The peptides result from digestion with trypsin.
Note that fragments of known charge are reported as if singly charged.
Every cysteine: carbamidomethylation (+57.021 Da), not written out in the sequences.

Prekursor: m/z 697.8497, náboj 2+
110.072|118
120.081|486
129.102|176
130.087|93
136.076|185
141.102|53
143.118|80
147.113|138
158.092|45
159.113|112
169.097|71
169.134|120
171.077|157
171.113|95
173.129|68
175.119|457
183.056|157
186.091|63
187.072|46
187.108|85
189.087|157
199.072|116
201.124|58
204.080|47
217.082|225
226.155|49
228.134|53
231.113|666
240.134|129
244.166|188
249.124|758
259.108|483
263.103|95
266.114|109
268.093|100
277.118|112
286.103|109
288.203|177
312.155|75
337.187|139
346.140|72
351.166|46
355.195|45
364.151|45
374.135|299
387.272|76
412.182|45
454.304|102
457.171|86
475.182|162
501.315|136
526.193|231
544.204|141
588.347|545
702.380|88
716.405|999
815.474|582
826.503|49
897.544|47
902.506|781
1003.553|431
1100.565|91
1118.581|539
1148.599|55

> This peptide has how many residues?
Number of residues: 12.

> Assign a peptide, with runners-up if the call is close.
EFDTSVQSNVLR - 99%

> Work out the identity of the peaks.
716.405 -> y6, 902.506 -> y8, 249.124 -> a2, 815.474 -> y7, 588.347 -> y5, 1118.581 -> y10, 120.081 -> F immonium, 259.108 -> b2-18, 175.119 -> y1, 1003.553 -> y9, 374.135 -> b3-18, 217.082 -> internal DT, 288.203 -> y2, 475.182 -> b4-18, 189.087 -> internal TS, 171.077 -> internal TS-18, 501.315 -> y4, 199.072 -> internal DT-18, 159.113 -> internal SV-28, 277.118 -> b2, 263.103 -> internal FD, 1100.565 -> y10-18, 187.108 -> internal SV, 387.272 -> y3, 169.097 -> internal SV-18, 228.134 -> internal VQ, 158.092 -> y1-17, 364.151 -> a3

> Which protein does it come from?
heparosan-N-sulfate-glucuronate 5-epimerase (LOC118266670, A0A9R0D0I4, Spodoptera frugiperda), residues 232 to 243 (not unique: other genes encoding it, 1).

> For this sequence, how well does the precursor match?
The mass error is +0.8 ppm, as the calculated m/z is 697.8492.